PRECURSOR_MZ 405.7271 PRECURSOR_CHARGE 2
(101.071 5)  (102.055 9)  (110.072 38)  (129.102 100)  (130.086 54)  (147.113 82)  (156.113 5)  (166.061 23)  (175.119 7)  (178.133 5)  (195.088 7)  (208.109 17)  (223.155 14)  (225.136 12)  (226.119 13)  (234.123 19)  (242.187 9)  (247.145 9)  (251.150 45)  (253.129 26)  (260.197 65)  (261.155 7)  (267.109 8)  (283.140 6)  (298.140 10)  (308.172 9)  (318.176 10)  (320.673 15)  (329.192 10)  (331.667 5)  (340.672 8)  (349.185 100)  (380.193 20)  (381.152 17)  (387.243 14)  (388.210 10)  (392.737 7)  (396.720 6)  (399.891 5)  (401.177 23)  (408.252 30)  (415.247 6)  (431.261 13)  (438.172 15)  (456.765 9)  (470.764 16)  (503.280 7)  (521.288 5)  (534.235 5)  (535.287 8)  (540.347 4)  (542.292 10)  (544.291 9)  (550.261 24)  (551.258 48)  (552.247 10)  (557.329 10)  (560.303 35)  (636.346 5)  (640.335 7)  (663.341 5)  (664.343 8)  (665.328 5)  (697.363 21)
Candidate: LHELGNK (90%) or LGHQDIK (5%)
The fragments do not clearly separate these candidates.
Chemical formula: C35H59N11O11
Calculated monoisotopic mass: 809.4396 Da
Error: +0.1 ppm
Intensity explained: 52%
Order not shown by the fragments: none
Fragment annotation (top candidate):
(101.071 5)[?]  (102.055 9)[E immonium]  (110.072 38)[H immonium]  (129.102 100)[y1-H2O]  (130.086 54)[y1-NH3]  (147.113 82)[y1]  (156.113 5)[?]  (166.061 23)[?]  (175.119 7)[?]  (178.133 5)[?]  (195.088 7)[?]  (208.109 17)[?]  (223.155 14)[a2]  (225.136 12)[?]  (226.119 13)[?]  (234.123 19)[?]  (242.187 9)[?]  (247.145 9)[b4(2+)]  (251.150 45)[b2]  (253.129 26)[?]  (260.197 65)[?]  (261.155 7)[y2]  (267.109 8)[internal HE]  (283.140 6)[?]  (298.140 10)[?]  (308.172 9)[?]  (318.176 10)[y3]  (320.673 15)[?]  (329.192 10)[?]  (331.667 5)[?]  (340.672 8)[y6-NH3(2+)]  (349.185 100)[y6(2+)]  (380.193 20)[b3]  (381.152 17)[?]  (387.243 14)[?]  (388.210 10)[?]  (392.737 7)[?]  (396.720 6)[precursor-H2O(2+)]  (399.891 5)[?]  (401.177 23)[?]  (408.252 30)[?]  (415.247 6)[?]  (431.261 13)[y4]  (438.172 15)[?]  (456.765 9)[?]  (470.764 16)[?]  (503.280 7)[?]  (521.288 5)[?]  (534.235 5)[?]  (535.287 8)[?]  (540.347 4)[?]  (542.292 10)[y5-H2O]  (544.291 9)[?]  (550.261 24)[?]  (551.258 48)[?]  (552.247 10)[?]  (557.329 10)[?]  (560.303 35)[y5]  (636.346 5)[a6]  (640.335 7)[?]  (663.341 5)[?]  (664.343 8)[b6]  (665.328 5)[?]  (697.363 21)[y6]

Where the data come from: Sampled organism(s): Marchantia polymorpha. Recorded for this sample: run type: fraction series; material: thallus with rhizoids; pooled conditions: Tak-1, Tak-2, Mpfer-1, Mpmri-1; extract: strong cation exchange fractionation; fraction: SCX fraction 8. Proteins were subjected to digestion with trypsin. Peptides were fragmented with HCD and the spectra were recorded on Q Exactive Plus.